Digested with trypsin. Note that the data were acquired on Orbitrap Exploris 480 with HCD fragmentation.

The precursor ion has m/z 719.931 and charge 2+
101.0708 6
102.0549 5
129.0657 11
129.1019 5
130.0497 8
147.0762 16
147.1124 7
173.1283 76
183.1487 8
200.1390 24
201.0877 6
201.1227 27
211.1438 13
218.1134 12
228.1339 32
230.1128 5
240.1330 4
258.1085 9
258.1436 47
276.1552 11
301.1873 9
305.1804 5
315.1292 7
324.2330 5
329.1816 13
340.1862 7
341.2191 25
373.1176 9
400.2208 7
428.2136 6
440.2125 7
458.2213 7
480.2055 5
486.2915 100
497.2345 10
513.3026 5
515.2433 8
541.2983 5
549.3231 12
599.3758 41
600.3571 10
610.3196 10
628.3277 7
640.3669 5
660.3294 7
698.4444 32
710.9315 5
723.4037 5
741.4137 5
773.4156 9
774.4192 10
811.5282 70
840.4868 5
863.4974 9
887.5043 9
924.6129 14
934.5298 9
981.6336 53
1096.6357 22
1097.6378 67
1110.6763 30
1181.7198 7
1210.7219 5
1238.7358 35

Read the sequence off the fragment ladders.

At charge 2+, a precursor m/z of 719.931 gives a neutral mass of 1437.847 Da.

Take water plus a proton (19.018) as the start and read the y series from the C-terminus:
y1 147.1124: +128.0946 = K
y2 276.1552: +129.0428 = E
y4 486.2915: +210.1363 = a gap that could be L/I + P
y5 599.3758: +113.0843 = L/I
y6 698.4444: +99.0686 = V
y7 811.5282: +113.0838 = L/I
y8 924.6129: +113.0847 = L/I
y9 981.6336: +57.0207 = G
y10 1110.6763: +129.0427 = E
y11 1181.7198: +71.0435 = A
y12 1238.7358: +57.0160 = G
Step from the last y ion to MH+: 200.12 = a gap that could be L/I + S, or T + V

b series from the N-terminal end, starting value H+ (1.007):
b2 201.1227: +200.1154 = a gap that could be L/I + S, or T + V
b3 258.1436: +57.0209 = G
b4 329.1816: +71.0380 = A
b5 458.2213: +129.0397 = E
b6 515.2433: +57.0220 = G
b7 628.3277: +113.0844 = L/I
b8 741.4137: +113.0860 = L/I
b9 840.4868: +99.0731 = V

Combined: <gap 200.1154>GAEGLLVL<gap 210.1363>EK. These steps give only the mass of each gap. Mass does not tell L from I, so L stands for either.

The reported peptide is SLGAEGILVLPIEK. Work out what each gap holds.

200.1154 Da is SL, whose residues add up to 200.116.
210.1363 Da is PI, whose residues add up to 210.137.
Calculated mass 1437.844 Da; observed 1437.847 Da.

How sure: high, 99%
Ions assigned: 101.0708 -> internal-GA-CO; 102.0549 -> imm. E; 129.0657 -> internal-GA; 129.1019 -> y1-H2O; 147.1124 -> y1; 173.1283 -> a2; 183.1487 -> internal-LP-CO; 201.0877 -> internal-AE; 201.1227 -> b2; 211.1438 -> internal-LP; 240.1330 -> b3-H2O; 258.1085 -> internal-GAE; 258.1436 -> b3; 276.1552 -> y2; 301.1873 -> a4; 315.1292 -> internal-GAEG; 329.1816 -> b4; 340.1862 -> internal-PIE; 440.2125 -> b5-H2O; 458.2213 -> b5; 486.2915 -> y4; 497.2345 -> b6-H2O; 515.2433 -> b6; 599.3758 -> y5; 610.3196 -> b7-H2O; 628.3277 -> b7; 698.4444 -> y6; 723.4037 -> b8-H2O; 741.4137 -> b8; 811.5282 -> y7; 840.4868 -> b9; 924.6129 -> y8; 981.6336 -> y9; 1110.6763 -> y10; 1181.7198 -> y11; 1238.7358 -> y12
Probable second peptide in the scan: NLLPLIIANGGVDK/2 at m/z 718.93, with 228.1339 -> b2; 341.2191 -> b3; 660.3294 -> y7; 773.4156 -> y8; 1096.6357 -> y11